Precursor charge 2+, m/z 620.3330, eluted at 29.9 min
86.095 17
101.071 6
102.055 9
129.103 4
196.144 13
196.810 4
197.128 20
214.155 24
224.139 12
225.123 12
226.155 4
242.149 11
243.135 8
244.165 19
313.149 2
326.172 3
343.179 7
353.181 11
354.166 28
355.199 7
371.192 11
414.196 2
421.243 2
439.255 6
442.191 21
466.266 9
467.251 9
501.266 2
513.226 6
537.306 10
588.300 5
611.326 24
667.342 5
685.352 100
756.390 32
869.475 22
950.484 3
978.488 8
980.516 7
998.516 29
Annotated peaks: 86.095 = imm(L/I), 101.071 = a1, 102.055 = imm(E), 129.103 = y1-H2O, 214.155 = a2, 224.139 = b2-H2O, 225.123 = b2-NH3, 226.155 = y2-H2O, 242.149 = b2, 243.135 = internal LE, 244.165 = y2, 313.149 = internal PSQ, 343.179 = y6^2+, 353.181 = b3-H2O, 354.166 = b3-NH3, 355.199 = y3-H2O, 371.192 = b3, 442.191 = internal PSQE, 466.266 = b4-H2O, 467.251 = b4-NH3, 501.266 = y4, 537.306 = b5-H2O, 588.300 = y5, 611.326 = prec-H2O^2+, 667.342 = y6-H2O, 685.352 = y6, 756.390 = y7, 869.475 = y8, 978.488 = b9-H2O, 998.516 = y9
Leading candidate: QLELAPSQEPK (very strong, 99%)
Modifications: none; Molecular formula: C54H90N14O19; Calculated mass: 1238.6507 Da; Precursor mass error: +0.6 ppm; Matched intensity: 88%; From protein: Polyketide synthase protein (SMACR_07685, A0A8S8ZY07); Protein positions: 1657-1667; Species: Sordaria macrospora

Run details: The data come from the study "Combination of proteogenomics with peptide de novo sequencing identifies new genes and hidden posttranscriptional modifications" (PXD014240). The sample analysed here came from Sordaria macrospora. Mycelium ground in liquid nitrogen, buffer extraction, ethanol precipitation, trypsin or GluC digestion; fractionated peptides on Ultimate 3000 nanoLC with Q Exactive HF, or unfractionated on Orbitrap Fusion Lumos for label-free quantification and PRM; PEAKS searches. The proteins were cleaved with trypsin.